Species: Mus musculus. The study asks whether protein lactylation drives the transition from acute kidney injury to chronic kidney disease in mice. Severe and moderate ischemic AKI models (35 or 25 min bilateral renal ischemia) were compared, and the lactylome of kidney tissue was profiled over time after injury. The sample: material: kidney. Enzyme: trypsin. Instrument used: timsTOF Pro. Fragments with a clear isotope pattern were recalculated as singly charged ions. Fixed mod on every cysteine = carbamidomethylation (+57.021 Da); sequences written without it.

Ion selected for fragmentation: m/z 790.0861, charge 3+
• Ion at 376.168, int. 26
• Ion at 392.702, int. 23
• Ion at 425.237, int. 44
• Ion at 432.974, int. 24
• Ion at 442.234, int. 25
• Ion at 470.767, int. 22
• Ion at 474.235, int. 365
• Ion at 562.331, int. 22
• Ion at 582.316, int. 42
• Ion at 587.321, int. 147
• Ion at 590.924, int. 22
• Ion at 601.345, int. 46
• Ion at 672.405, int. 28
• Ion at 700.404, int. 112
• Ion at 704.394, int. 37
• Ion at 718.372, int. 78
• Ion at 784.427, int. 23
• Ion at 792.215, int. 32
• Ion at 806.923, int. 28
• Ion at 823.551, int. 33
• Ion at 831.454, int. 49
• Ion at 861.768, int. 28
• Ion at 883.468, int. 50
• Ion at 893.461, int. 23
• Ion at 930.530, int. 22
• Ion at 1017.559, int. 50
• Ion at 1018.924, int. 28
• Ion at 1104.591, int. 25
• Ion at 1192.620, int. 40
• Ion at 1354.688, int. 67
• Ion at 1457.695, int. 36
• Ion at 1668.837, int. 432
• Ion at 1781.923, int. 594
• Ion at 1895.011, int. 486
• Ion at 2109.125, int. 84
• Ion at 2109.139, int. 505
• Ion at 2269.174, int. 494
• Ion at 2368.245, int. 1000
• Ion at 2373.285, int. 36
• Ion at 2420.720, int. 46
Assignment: VCK(hib)ILGSGIYSSSVLHGMVFK
Chance of being right: 90%
Competing matches: nothing close
Modified residues: hydroxyisobutyrylation on K3
Molecular formula: C107H174N26O30S2
Monoisotopic mass: 2367.2331 Da
Mass error: +1.4 ppm
Bonds covered: 11 of 20
Protein's organism: Mus musculus
Stretches of unproven order: G6-I9, Y10-S11, H16-K21
Fragment annotation: 442.234 -> b8-H2O^2; 474.235 -> b3; 587.321 -> b4; 700.404 -> b5; 718.372 -> y6; 831.454 -> y7; 883.468 -> b8-H2O; 930.530 -> y8; 1017.559 -> y9; 1104.591 -> y10; 1354.688 -> y12; 1668.837 -> y16; 1781.923 -> y17; 1895.011 -> y18; 2109.139 -> y19; 2269.174 -> y20; 2368.245 -> prec